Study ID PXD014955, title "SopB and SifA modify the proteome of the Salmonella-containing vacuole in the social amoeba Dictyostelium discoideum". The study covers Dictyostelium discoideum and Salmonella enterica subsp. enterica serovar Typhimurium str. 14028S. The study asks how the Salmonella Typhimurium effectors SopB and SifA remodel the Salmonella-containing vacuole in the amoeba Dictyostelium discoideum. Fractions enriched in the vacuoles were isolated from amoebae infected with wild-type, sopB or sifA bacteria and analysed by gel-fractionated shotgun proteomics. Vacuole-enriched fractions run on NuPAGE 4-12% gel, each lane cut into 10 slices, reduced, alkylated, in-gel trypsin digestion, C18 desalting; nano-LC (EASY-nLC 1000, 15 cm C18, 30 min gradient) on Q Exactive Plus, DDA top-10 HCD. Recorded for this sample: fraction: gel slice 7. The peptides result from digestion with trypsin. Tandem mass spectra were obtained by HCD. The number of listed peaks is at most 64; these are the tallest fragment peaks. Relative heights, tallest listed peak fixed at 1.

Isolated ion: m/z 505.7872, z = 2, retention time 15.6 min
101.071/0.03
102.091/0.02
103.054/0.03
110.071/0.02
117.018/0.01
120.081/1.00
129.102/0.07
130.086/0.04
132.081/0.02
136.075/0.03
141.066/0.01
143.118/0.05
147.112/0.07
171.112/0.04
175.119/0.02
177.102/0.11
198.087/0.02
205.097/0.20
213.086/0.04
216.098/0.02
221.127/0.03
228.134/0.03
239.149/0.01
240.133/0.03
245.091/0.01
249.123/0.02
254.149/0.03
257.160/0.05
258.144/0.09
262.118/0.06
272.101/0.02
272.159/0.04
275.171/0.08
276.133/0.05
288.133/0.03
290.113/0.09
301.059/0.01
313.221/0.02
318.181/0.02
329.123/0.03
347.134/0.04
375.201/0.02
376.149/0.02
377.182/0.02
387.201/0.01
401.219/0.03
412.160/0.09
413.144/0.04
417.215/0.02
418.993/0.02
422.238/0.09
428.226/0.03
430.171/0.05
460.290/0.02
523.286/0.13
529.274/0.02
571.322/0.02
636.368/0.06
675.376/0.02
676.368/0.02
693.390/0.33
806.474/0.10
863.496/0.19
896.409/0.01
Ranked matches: {"FGLGLTFQK": 0.99}
Theoretical neutral mass: 1009.5597 Da
Explained intensity: 76%
Protein match: Translocase of outer mitochondrial membrane (tom40, Q76P15)
Position in protein: 306-314
Protein's organism: Dictyostelium discoideum
Observed mass: 1009.560 Da
Residues the ladder does not order: none
What each peak is: {"imm. Q": 101.071, "imm. F": 120.081, "y1-H2O": 129.102, "y1-NH3": 130.086, "internal GL-CO": 143.118, "y1": 147.112, "internal GL": 171.112, "a2": 177.102, "b2": 205.097, "internal TF-CO": 221.127, "internal GLG": 228.134, "internal TF": 249.123, "internal GLT-H2O": 254.149, "y2-H2O": 257.160, "y2-NH3": 258.144, "internal GLT": 272.159, "y2": 275.171, "internal FQ": 276.133, "b3": 318.181, "b4": 375.201, "internal TFQ": 377.182, "y3": 422.238, "y4": 523.286, "b6-H2O": 571.322, "y5": 636.368, "y6-H2O": 675.376, "y6-NH3": 676.368, "y6": 693.390, "y7": 806.474, "y8": 863.496}